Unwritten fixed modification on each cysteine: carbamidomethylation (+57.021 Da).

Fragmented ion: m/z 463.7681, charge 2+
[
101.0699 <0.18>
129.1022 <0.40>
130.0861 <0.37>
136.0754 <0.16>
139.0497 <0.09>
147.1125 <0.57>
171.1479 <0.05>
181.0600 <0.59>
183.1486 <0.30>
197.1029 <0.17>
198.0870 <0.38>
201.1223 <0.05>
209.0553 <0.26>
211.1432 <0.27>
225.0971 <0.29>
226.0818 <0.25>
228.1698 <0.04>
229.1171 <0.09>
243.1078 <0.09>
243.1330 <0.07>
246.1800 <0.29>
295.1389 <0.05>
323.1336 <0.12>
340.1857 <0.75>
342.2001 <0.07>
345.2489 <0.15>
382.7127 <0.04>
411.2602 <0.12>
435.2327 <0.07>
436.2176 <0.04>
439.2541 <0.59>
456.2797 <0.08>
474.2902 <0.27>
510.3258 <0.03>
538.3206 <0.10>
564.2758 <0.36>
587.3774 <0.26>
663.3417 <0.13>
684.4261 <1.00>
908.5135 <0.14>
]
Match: QNPLEVVK
Est. probability: 99%
Modifications: none | Formula: C41H71N11O13 | Theoretical neutral mass: 925.5233 Da | Precursor error: -1.8 ppm | Share of listed intensity explained: 78% | Bond coverage: 6 of 7 | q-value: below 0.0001 | Order taken from the database: Q1-N2
Matched peaks: [(147.1125, "y1"), (246.1800, "y2"), (345.2489, "y3"), (474.2902, "y4"), (587.3774, "y5"), (684.4261, "y6"), (243.1078, "b2"), (129.1022, "y1-H2O"), (130.0861, "y1-NH3"), (228.1698, "y2-H2O"), (456.2797, "y4-H2O"), (225.0971, "b2-H2O"), (226.0818, "b2-NH3"), (323.1336, "b3-NH3"), (435.2327, "b4-H2O"), (436.2176, "b4-NH3"), (564.2758, "b5-H2O"), (663.3417, "b6-H2O"), (101.0699, "a1"), (183.1486, "PL-CO internal"), (201.1223, "EV-CO internal"), (211.1432, "PL internal"), (229.1171, "EV internal"), (243.1330, "LE internal"), (340.1857, "PLE internal"), (342.2001, "LEV internal"), (439.2541, "PLEV internal"), (538.3206, "PLEVV internal")]

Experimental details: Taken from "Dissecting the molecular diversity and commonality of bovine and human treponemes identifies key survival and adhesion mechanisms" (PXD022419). Sample details: material: cell pellet. Proteolysis: trypsin. The instrument in this experiment was Q Exactive.